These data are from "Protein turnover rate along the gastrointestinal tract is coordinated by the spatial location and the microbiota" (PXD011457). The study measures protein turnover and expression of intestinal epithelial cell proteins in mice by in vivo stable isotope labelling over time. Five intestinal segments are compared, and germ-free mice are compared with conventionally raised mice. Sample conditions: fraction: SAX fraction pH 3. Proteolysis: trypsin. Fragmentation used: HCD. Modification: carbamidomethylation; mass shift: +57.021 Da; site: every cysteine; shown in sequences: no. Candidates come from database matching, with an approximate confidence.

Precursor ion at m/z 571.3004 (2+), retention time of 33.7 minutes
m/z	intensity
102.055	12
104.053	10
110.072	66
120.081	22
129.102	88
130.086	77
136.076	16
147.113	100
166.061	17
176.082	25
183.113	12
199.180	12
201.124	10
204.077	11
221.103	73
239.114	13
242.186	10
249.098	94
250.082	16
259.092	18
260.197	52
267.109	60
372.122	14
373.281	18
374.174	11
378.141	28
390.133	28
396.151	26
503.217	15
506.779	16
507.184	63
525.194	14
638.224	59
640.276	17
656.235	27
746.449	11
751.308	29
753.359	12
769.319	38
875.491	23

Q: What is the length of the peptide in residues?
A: It has 9 residues.

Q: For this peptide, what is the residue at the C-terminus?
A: Lysine (K).

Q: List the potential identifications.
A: EHEEMLLLK
Match confidence: 99%

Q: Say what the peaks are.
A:
mz,ion
102.055,a1
104.053,immonium M
110.072,immonium H
129.102,y1-H2O
130.086,y1-NH3
147.113,y1
239.114,a2
242.186,y2-H2O
249.098,b2-H2O
259.092,int(EE)
260.197,y2
267.109,b2
372.122,int(EEM-H2O)
373.281,y3
374.174,int(EML)
378.141,b3-H2O
390.133,int(EEM)
396.151,b3
503.217,int(EEML)
506.779,y8^2
507.184,b4-H2O
525.194,b4
638.224,b5-H2O
656.235,b5
746.449,y6
751.308,b6-H2O
769.319,b6
875.491,y7

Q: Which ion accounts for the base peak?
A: That's y1 at m/z 147.113, in other words the last residue (K), charge 1+.

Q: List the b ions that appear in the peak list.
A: b2, b3, b4, b5 and b6.

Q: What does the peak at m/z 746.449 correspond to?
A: m/z 746.449 is assigned as y6, that is, the last 6 residues (EMLLLK), charge 1+.

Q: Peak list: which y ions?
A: y1, y2, y3, y6, y7 and y8.